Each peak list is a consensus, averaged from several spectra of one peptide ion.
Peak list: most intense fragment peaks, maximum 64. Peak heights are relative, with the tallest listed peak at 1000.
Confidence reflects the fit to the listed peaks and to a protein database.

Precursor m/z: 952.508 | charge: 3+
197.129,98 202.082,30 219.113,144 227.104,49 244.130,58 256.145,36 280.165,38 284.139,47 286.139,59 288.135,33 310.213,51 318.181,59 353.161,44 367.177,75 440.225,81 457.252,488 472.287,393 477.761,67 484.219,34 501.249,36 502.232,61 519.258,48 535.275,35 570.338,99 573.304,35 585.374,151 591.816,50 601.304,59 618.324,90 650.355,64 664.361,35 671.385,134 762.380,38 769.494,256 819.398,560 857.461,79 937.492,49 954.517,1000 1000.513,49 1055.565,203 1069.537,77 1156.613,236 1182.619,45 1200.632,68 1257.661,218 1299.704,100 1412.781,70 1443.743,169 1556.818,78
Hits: {"FAVSNVN(+0.98)GPISLVIWTTTPWTLPANR": "99%"}
Mods: deamidation on N7
Intensity explained: 65%
Bond coverage: 16 of 25
Stretches of unproven order: F1-A2, S4-N5, N7-I10, S11-L12, P23-R26
Annotated peaks: 202.082 = SN internal | 219.113 = b2 | 256.145 = PW-CO internal | 284.139 = PW internal | 288.135 = WT internal | 318.181 = b3 | 440.225 = y4-NH3 | 457.252 = y4 | 477.761 = y8(2+) | 501.249 = b5-H2O | 502.232 = b5-NH3 | 519.258 = b5 | 570.338 = y5 | 601.304 = b6-NH3 | 618.324 = b6 | 671.385 = y6 | 857.461 = y7 | 937.492 = y8-NH3 | 954.517 = y8 | 1000.513 = b10 | 1055.565 = y9 | 1069.537 = b11-H2O | 1156.613 = y10 | 1182.619 = b12-H2O | 1200.632 = b12 | 1257.661 = y11 | 1299.704 = b13 | 1412.781 = b14 | 1443.743 = y12 | 1556.818 = y13

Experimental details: The sample originates from Escherichia coli. The technique used to fragment the peptides was HCD.